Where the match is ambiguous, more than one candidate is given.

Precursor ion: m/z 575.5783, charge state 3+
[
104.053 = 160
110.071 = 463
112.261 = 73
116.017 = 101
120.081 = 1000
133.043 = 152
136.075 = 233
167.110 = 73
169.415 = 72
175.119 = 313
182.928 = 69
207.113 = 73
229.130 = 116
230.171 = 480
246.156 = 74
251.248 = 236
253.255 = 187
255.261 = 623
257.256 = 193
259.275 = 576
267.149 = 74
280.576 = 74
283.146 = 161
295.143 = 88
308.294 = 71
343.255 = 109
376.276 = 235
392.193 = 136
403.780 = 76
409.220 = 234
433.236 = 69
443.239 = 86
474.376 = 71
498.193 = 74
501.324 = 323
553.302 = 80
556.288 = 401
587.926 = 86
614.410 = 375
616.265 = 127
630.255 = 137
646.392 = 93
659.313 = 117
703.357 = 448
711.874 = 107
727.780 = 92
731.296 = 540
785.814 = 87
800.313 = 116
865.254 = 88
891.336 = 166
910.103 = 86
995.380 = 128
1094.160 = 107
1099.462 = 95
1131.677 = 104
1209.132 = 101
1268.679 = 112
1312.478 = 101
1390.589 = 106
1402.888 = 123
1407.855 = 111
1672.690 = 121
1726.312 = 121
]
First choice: TDRENDC[Carbamidomethyl]MFFYAR
Probability correct: 99%
Modifications: carbamidomethylation on C7
Calculated monoisotopic mass: 1723.7083 Da
Precursor error: +2.8 ppm
Intensity explained: 34%
Cleavages seen: 7 of 12
Protein match: C-type lectin domain-containing protein (MGAL_10B083341, A0A8B6HSJ7)
Location: 173-185
Precursor neutral mass: 1723.713 Da
Residues whose order the peaks leave open: T1-N5, C7-M8
Fragment assignments: 104.053 -> imm M, 120.081 -> imm F, 133.043 -> imm C(cam), 136.075 -> imm Y, 175.119 -> y(1), 229.130 -> y(2)-NH3, 246.156 -> y(2), 392.193 -> y(3)-NH3, 409.220 -> y(3), 556.288 -> y(4), 616.265 -> b(5), 703.357 -> y(5), 731.296 -> b(6)

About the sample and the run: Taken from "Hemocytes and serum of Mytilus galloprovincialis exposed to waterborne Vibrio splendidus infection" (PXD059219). The material is from Mytilus galloprovincialis. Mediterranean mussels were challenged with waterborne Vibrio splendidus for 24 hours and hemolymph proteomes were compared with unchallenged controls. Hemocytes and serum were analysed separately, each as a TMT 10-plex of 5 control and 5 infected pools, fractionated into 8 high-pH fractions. Digestion was done with trypsin. Measured on LTQ Orbitrap Elite.